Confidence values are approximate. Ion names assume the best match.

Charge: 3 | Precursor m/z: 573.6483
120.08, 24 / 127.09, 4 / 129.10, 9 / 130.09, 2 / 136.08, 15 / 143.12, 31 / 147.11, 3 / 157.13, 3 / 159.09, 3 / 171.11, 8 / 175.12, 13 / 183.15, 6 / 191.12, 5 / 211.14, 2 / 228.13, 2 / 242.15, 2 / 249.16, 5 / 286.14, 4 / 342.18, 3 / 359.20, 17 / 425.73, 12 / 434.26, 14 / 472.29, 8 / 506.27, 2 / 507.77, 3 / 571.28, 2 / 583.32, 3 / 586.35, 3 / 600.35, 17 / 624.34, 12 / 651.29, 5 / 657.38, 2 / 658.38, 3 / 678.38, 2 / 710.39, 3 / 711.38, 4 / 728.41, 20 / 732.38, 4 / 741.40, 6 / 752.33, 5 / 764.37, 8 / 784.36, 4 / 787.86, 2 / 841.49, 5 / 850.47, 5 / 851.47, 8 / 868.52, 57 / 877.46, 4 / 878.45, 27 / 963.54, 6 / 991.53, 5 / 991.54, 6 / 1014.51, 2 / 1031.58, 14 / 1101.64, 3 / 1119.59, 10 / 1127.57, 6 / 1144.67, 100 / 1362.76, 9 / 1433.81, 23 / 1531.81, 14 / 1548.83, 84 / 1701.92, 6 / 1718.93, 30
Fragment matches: {"143.12": "a(2)+", "171.11": "b(2)+", "175.12": "y(1)+", "183.15": "int. IP-CO", "211.14": "int. IP", "228.13": "y(4)-NH3++", "242.15": "int. LQ", "286.14": "b(3)+", "342.18": "y(3)-NH3+", "359.20": "y(3)+", "472.29": "y(4)+", "583.32": "y(5)-NH3+", "600.35": "y(5)+", "710.39": "y(6)-H2O+", "711.38": "y(6)-NH3+", "728.41": "y(6)+", "741.40": "b(7)+", "841.49": "y(7)+", "878.45": "b(8)+", "963.54": "a(9)+", "991.54": "b(9)+", "1119.59": "b(10)+", "1362.76": "y(11)+", "1433.81": "y(12)+", "1531.81": "y(13)-NH3+", "1548.83": "y(13)+", "1718.93": "parent+"}
Proposed peptide: GIDALRDHLQQIPSR
Match probability: 99%
PTMs: none
Formula: C73H123N25O23
Precursor error: +0.4 ppm
Cleavages seen: 10 of 14
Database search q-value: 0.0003

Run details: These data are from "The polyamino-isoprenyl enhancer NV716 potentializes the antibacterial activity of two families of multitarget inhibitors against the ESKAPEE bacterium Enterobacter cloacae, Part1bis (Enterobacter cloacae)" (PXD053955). Taxonomy: Enterobacter cloacae. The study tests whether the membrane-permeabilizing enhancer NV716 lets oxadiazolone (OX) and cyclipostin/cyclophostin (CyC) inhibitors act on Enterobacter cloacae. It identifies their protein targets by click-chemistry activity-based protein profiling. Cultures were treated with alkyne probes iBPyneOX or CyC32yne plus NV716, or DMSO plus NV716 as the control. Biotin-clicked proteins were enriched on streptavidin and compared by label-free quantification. Protease for the digest: trypsin. The peptides were measured on Q Exactive Plus. Fragment peaks have been charge-reduced to 1+ wherever their charge could be determined.